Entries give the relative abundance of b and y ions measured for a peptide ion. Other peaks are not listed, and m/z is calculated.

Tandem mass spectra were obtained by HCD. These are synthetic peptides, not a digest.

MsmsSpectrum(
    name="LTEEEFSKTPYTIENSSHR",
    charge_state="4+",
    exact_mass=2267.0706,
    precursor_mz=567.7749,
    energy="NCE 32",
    MZ=[175.119, 200.109, 215.139, 243.625, 300.646, 312.178, 365.167, 399.210, 401.863, 421.709, 472.233, 473.224, 486.242, 553.765, 556.278, 599.292, 600.285, 602.291, 642.306, 652.815, 685.320, 716.863, 719.003, 729.327, 760.379, 833.913, 834.904, 842.411, 898.434, 943.459, 962.955, 964.462, 1047.487, 1065.510, 1106.522, 1203.575, 1304.623],
    h=[0.199, 0.043, 0.496, 0.055, 0.084, 0.109, 0.081, 0.195, 0.081, 0.135, 0.121, 0.052, 0.288, 0.032, 0.052, 0.036, 0.797, 0.342, 0.058, 0.115, 0.080, 0.066, 0.147, 1.000, 0.124, 0.150, 0.057, 0.301, 0.123, 0.231, 0.095, 0.066, 0.040, 0.082, 0.051, 0.199, 0.052],
    annotation=["y1", "y3++", "b2", "y4++", "y5++", "y2", "y6++", "y3", "y10+++", "y7++", "y8++", "b4", "y4", "y9++", "y14+++", "y15+++", "y5", "y10++", "y16+++", "y11++", "y17+++", "y12++", "y18+++", "y6", "y13++", "y14++", "b14++", "y7", "y15++", "y8", "y16++", "b8", "b18++", "b9", "y9", "y10", "y11"]
)

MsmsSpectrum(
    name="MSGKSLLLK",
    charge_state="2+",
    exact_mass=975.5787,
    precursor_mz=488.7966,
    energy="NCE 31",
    MZ=[147.113, 219.080, 260.197, 276.101, 351.250, 359.202, 373.281, 379.760, 404.196, 423.276, 486.365, 491.228, 573.397, 604.312, 701.492, 717.396, 758.513, 830.480, 845.545],
    h=[0.578, 0.208, 0.267, 0.012, 0.038, 0.011, 0.098, 0.219, 0.041, 0.904, 0.058, 0.037, 0.364, 0.115, 0.098, 0.314, 0.638, 0.146, 1.000],
    annotation=["y1", "b2", "y2", "b3", "y6++", "b7++", "y3", "y7++", "b4", "y8++", "y4", "b5", "y5", "b6", "y6", "b7", "y7", "b8", "y8"]
)

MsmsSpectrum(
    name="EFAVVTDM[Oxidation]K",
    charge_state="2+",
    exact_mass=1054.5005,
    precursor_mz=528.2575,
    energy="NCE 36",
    MZ=[147.113, 277.118, 294.148, 348.155, 409.175, 447.224, 510.223, 546.292, 609.291, 708.360, 779.397],
    h=[0.190, 0.490, 0.872, 0.203, 0.292, 0.097, 0.771, 0.122, 1.000, 0.266, 0.270],
    annotation=["y1", "b2", "y2", "b3", "y3", "b4", "y4", "b5", "y5", "y6", "y7"]
)

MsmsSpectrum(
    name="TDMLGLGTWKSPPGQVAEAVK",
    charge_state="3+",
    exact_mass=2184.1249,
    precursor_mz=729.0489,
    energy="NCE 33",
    MZ=[147.113, 217.082, 246.181, 317.218, 348.122, 446.261, 449.753, 461.206, 498.280, 517.298, 518.228, 541.796, 605.843, 616.366, 631.312, 644.324, 698.883, 777.917, 801.446, 834.459, 862.970, 898.499, 919.512, 985.032, 995.552, 1082.584, 1190.587, 1210.679],
    h=[0.238, 0.901, 0.125, 0.149, 0.626, 0.094, 0.120, 0.058, 0.529, 0.173, 0.097, 0.036, 0.085, 0.110, 0.060, 0.032, 0.062, 0.164, 0.177, 0.091, 0.468, 0.483, 0.195, 0.108, 1.000, 0.497, 0.072, 0.096],
    annotation=["y1", "b2", "y2", "y3", "b3", "y4", "y9++", "b4", "y10++", "y5", "b5", "y11++", "y12++", "y6", "b6", "b12++", "y13++", "y15++", "y8", "y16++", "y17++", "y9", "y18++", "y19++", "y10", "y11", "b11", "y12"]
)

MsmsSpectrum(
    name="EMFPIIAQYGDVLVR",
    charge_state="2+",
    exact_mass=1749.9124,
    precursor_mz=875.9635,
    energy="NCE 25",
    MZ=[175.119, 261.090, 274.187, 387.271, 408.159, 486.340, 505.212, 567.319, 618.296, 623.861, 658.388, 672.388, 731.380, 745.922, 802.417, 821.452, 930.475, 949.510, 1020.547, 1093.539, 1133.631, 1246.715, 1265.587, 1343.768, 1364.656, 1477.740, 1490.837],
    h=[0.038, 0.209, 0.024, 0.049, 0.102, 0.038, 0.032, 0.010, 0.083, 0.008, 0.129, 1.000, 0.120, 0.434, 0.055, 0.170, 0.023, 0.235, 0.530, 0.020, 0.273, 0.046, 0.003, 0.328, 0.005, 0.003, 0.011],
    annotation=["y1", "b2", "y2", "y3", "b3", "y4", "b4", "y10++", "b5", "y11++", "y6", "y12++", "b6", "y13++", "b7", "y7", "b8", "y8", "y9", "b9", "y10", "y11", "b11", "y12", "b12", "b13", "y13"]
)

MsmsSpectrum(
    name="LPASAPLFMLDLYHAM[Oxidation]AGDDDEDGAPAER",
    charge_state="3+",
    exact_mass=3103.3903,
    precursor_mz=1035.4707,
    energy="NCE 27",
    MZ=[175.119, 211.144, 282.181, 304.162, 369.213, 440.250, 472.251, 537.303, 543.289, 600.310, 650.387, 715.337, 768.299, 785.410, 797.456, 820.929, 836.829, 844.380, 894.447, 918.360, 928.496, 929.965, 958.476, 959.406, 974.903, 1015.989, 1032.416, 1074.433, 1088.958, 1131.016, 1154.478, 1156.607, 1189.460, 1195.538, 1228.012, 1246.482, 1253.051, 1269.691, 1284.554, 1317.519, 1333.081, 1368.599, 1412.115, 1432.755, 1447.634, 1464.554, 1496.160, 1535.591, 1672.650, 1835.714],
    h=[0.052, 0.206, 0.136, 0.011, 0.103, 0.400, 0.139, 0.026, 0.016, 0.264, 0.031, 0.049, 0.013, 0.036, 0.021, 0.042, 0.094, 0.070, 0.035, 0.031, 0.030, 0.027, 0.015, 0.084, 0.079, 0.012, 0.062, 0.061, 0.071, 0.009, 0.115, 0.035, 0.017, 0.015, 0.139, 0.064, 0.035, 0.015, 0.044, 0.066, 1.000, 0.117, 0.139, 0.010, 0.178, 0.062, 0.025, 0.061, 0.042, 0.015],
    annotation=["y1", "b2", "b3", "y2", "b4", "b5", "y4", "b6", "y5", "y6", "b7", "y7", "y15++", "b14++", "b8", "b15++", "y16++", "y8", "b16++", "y17++", "b9", "b17++", "b18++", "y9", "y18++", "b19++", "y19++", "y10", "y20++", "b21++", "y21++", "b11", "y11", "b22++", "y22++", "y12", "b23++", "b12", "y23++", "y13", "y24++", "y25++", "y26++", "b13", "y27++", "y14", "y28++", "y15", "y16", "y17"]
)

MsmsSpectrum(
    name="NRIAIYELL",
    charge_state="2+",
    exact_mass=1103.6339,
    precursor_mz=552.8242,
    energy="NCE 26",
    MZ=[132.102, 245.186, 271.151, 284.682, 366.214, 374.229, 384.235, 430.735, 455.272, 487.277, 537.292, 568.357, 650.376, 731.420, 834.497, 860.462, 973.547],
    h=[0.127, 0.241, 0.014, 0.004, 0.056, 0.010, 0.012, 0.206, 0.047, 0.029, 0.023, 0.283, 0.004, 0.203, 0.002, 1.000, 0.205],
    annotation=["y1", "y2", "b2", "b5++", "b6++", "y3", "b3", "b7++", "b4", "b8++", "y4", "b5", "y5", "b6", "y7", "b7", "b8"]
)

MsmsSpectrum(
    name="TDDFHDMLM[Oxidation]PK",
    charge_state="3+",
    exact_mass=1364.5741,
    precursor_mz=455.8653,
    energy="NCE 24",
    MZ=[147.113, 217.082, 244.166, 332.109, 444.209, 517.744, 575.257, 632.770, 635.326, 750.352],
    h=[0.100, 0.132, 0.244, 0.031, 0.136, 0.198, 0.545, 1.000, 0.040, 0.053],
    annotation=["y1", "b2", "y2", "b3", "y7++", "y8++", "y9++", "y10++", "y5", "y6"]
)

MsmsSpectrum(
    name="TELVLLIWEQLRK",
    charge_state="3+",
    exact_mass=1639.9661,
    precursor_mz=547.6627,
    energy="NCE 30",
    MZ=[147.113, 231.098, 303.214, 344.182, 416.298, 430.243, 443.250, 486.785, 543.327, 544.357, 556.334, 599.869, 649.403, 669.418, 673.399, 705.945, 770.466, 859.478, 972.562, 1085.647, 1198.731],
    h=[0.035, 0.918, 0.032, 0.196, 0.033, 0.117, 0.049, 0.202, 0.309, 0.114, 0.030, 0.698, 0.481, 0.045, 0.268, 1.000, 0.118, 0.723, 0.447, 0.222, 0.134],
    annotation=["y1", "b2", "y2", "b3", "y3", "y6++", "b4", "y7++", "y8++", "y4", "b5", "y9++", "y10++", "b6", "y5", "y11++", "y12++", "y6", "y7", "y8", "y9"]
)

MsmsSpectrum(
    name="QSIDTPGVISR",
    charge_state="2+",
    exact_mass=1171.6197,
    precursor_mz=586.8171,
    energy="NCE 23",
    MZ=[175.119, 216.098, 262.151, 314.692, 329.182, 365.216, 375.235, 422.730, 444.209, 474.303, 479.272, 522.788, 531.325, 545.257, 628.378, 729.425, 798.399, 844.452, 911.483, 957.536, 1044.568],
    h=[0.022, 0.122, 0.084, 0.060, 0.063, 0.049, 0.166, 0.005, 0.041, 0.013, 0.020, 0.012, 0.047, 0.058, 1.000, 0.197, 0.016, 0.319, 0.015, 0.200, 0.050],
    annotation=["y1", "b2", "y2", "y6++", "b3", "y7++", "y3", "y8++", "b4", "y4", "y9++", "y10++", "y5", "b5", "y6", "y7", "b8", "y8", "b9", "y9", "y10"]
)

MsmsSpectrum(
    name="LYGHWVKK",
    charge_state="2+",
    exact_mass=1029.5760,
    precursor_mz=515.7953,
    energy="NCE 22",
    MZ=[147.113, 275.208, 277.155, 334.176, 349.211, 374.276, 377.722, 442.742, 459.253, 471.235, 560.355, 657.314, 697.414, 754.436, 756.383, 884.478, 917.499],
    h=[0.496, 0.174, 0.373, 0.085, 0.046, 0.077, 0.500, 0.092, 0.776, 0.144, 0.208, 0.123, 0.101, 1.000, 0.339, 0.277, 0.155],
    annotation=["y1", "y2", "b2", "b3", "y5++", "y3", "y6++", "b7++", "y7++", "b4", "y4", "b5", "y5", "y6", "b6", "b7", "y7"]
)

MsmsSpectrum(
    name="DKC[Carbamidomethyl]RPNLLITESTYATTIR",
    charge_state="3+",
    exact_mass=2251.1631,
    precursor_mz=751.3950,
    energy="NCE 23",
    MZ=[175.119, 244.129, 288.203, 389.251, 442.724, 490.298, 499.266, 555.808, 560.261, 561.336, 571.788, 606.332, 628.330, 670.853, 714.369, 724.399, 764.893, 825.446, 846.425, 881.943, 884.441, 912.479, 932.467, 997.525, 1005.028, 1041.521, 1110.609, 1142.569, 1255.653],
    h=[0.130, 0.031, 0.036, 0.060, 0.130, 0.226, 0.673, 1.000, 0.038, 0.430, 0.102, 0.423, 0.065, 0.617, 0.347, 0.605, 0.280, 0.350, 0.223, 0.144, 0.049, 0.670, 0.094, 0.137, 0.128, 0.264, 0.118, 0.483, 0.093],
    annotation=["y1", "b2", "y2", "y3", "b7++", "y4", "b8++", "b9++", "b4", "y5", "y10++", "b10++", "y11++", "b11++", "b12++", "y6", "b13++", "y7", "b14++", "b15++", "b7", "y8", "b16++", "b8", "y17++", "y9", "b9", "y10", "y11"]
)

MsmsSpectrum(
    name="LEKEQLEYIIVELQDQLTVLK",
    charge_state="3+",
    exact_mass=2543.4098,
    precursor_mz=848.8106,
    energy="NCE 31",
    MZ=[147.113, 243.134, 260.197, 359.265, 460.313, 517.264, 573.397, 573.806, 628.330, 630.348, 701.456, 741.414, 816.483, 870.457, 944.541, 1033.520, 1093.583, 1146.604, 1186.668, 1259.688, 1285.736, 1398.820],
    h=[0.791, 0.515, 0.837, 0.364, 0.596, 0.356, 0.229, 0.322, 0.299, 0.149, 0.277, 0.299, 0.961, 0.531, 0.743, 0.998, 0.145, 1.000, 0.581, 0.337, 0.417, 0.171],
    annotation=["y1", "b2", "y2", "y3", "y4", "b8++", "y5", "b9++", "b5", "b10++", "y6", "b6", "y7", "b7", "y8", "b8", "b18++", "b9", "y10", "b10", "y11", "y12"]
)